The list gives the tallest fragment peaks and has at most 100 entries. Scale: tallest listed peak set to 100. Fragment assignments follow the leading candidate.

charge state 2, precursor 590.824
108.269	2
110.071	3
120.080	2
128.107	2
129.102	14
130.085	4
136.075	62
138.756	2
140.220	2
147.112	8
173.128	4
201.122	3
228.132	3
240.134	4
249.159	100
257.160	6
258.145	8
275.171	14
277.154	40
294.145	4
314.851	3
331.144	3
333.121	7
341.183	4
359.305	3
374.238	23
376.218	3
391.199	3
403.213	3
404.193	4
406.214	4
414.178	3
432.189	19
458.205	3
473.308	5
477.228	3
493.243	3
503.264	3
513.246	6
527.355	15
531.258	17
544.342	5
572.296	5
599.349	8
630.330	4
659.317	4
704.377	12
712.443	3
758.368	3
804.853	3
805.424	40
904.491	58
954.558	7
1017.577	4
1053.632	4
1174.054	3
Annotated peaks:
147.112 y1 +K
275.171 y2 +Q
374.238 y3 +V
473.308 y4 +V
544.342 y5 +A
704.377 y6 +C(cam)
805.424 y7 +T
403.213 y7++
904.491 y8 +V
1017.577 y9 +I
277.154 b2 +YI
376.218 b3 +V
129.102 y1-H2O
130.085 y1-NH3
257.160 y2-H2O
258.145 y2-NH3
249.159 a2
173.128 int. VT-CO
201.122 int. VT
228.132 int. VQ
331.144 int. C(cam)AV
333.121 int. TC(cam)A
432.189 int. VTC(cam)A
136.075 immonium Y
Proposed peptide: YIVTC(cam)AVVQK
Confidence in the match: confident, 99%
PTMs: carbamidomethylation on C5
Formula: C53H89N13O15S
Calculated mass: 1179.6322 Da
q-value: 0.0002

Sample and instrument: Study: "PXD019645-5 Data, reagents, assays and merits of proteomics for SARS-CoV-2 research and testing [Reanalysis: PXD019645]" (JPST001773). Cell lysate digested and fractionated offline (about 48 fractions); fractions analysed by LC-MS/MS on an Orbitrap Fusion Lumos, processed with MaxQuant. Proteolysis: trypsin. Measurements were performed with Orbitrap Fusion Lumos as the instrument.